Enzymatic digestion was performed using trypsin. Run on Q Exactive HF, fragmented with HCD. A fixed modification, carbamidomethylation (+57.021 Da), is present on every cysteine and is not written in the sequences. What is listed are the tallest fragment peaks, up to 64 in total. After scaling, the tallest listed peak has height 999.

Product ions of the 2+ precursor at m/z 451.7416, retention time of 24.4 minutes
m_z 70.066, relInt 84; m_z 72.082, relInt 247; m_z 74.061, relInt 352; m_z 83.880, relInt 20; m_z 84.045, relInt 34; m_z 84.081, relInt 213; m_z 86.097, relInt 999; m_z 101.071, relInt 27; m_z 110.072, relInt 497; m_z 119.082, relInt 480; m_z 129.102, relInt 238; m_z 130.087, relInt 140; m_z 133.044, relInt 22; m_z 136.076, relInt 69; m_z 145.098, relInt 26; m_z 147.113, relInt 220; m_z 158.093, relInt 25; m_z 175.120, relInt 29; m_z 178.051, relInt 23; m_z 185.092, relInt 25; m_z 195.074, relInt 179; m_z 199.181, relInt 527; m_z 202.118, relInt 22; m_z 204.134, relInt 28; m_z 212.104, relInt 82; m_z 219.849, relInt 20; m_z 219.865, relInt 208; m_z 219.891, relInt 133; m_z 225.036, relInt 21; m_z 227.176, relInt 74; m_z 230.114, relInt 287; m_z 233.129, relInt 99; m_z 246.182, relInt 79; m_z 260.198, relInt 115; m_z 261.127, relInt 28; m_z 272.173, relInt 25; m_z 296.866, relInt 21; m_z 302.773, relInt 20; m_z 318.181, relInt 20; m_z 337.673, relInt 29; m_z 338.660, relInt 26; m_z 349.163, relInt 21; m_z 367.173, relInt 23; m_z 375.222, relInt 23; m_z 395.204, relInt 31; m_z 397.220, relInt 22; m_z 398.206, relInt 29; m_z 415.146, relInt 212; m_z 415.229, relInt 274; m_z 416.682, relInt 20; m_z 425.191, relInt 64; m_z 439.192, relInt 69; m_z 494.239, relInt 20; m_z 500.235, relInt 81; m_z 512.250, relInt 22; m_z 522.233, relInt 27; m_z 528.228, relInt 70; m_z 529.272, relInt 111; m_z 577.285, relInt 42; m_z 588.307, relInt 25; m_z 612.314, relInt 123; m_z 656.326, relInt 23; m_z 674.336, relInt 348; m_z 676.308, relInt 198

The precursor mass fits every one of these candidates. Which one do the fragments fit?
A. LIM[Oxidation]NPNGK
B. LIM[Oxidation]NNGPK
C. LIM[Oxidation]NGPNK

Pick A, LIM[Oxidation]NPNGK.

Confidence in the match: 0.99
Peak annotations: 70.066 = imm(P) | 84.081 = imm(K-NH3) | 86.097 = imm(L/I) | 129.102 = y1-H2O | 130.087 = y1-NH3 | 147.113 = y1 | 199.181 = a2 | 204.134 = y2 | 227.176 = b2 | 318.181 = y3 | 338.660 = y6++ | 395.204 = y7++ | 397.220 = y4-H2O | 398.206 = y4-NH3 | 415.229 = y4 | 512.250 = y5-NH3 | 529.272 = y5 | 612.314 = y6-CH4SO | 676.308 = y6